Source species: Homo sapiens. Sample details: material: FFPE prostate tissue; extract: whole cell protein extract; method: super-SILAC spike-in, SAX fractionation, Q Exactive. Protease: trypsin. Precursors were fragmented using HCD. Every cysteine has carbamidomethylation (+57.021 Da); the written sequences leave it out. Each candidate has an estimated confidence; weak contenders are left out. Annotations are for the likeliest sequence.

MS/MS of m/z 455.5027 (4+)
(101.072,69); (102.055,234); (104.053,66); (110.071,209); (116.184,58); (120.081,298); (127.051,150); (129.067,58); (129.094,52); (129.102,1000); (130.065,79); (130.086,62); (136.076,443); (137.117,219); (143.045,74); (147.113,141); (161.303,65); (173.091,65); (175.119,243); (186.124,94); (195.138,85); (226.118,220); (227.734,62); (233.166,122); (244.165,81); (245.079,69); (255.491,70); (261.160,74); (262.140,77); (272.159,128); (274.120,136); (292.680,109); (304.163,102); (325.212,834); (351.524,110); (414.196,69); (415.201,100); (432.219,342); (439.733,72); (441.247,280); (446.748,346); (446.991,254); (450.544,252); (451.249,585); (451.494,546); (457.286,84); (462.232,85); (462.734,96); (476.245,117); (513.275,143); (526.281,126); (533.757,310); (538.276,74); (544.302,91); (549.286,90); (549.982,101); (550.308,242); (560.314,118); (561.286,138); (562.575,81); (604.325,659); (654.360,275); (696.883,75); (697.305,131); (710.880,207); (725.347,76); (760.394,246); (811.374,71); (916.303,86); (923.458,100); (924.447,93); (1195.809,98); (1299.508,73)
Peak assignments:
175.119: y1 +R
304.163: y2 +E
432.219: y3 +Q
560.314: y4 +K
760.394: y6 +AE
923.458: y7 +Y
462.232: y7++
526.281: y8++ +K
604.325: y10++ +GV
710.880: y12++ +NV
549.982: y14+++ +KV
441.247: y15++++ +N
513.275: b5
451.249: p-NH3++++
101.072: imm. Q
102.055: imm. E
136.076: imm. Y
462.734: y7++ 13C
Suggested sequence: GNKVNVGVKYAEKQER, probability 99%
PTMs: none | Molecular formula: C78H131N25O25 | Backbone bonds with an ion: 12 of 15 | Observed mass: 1817.982 Da | Order not shown by the fragments: K3-V4, G7-V8, A11-E12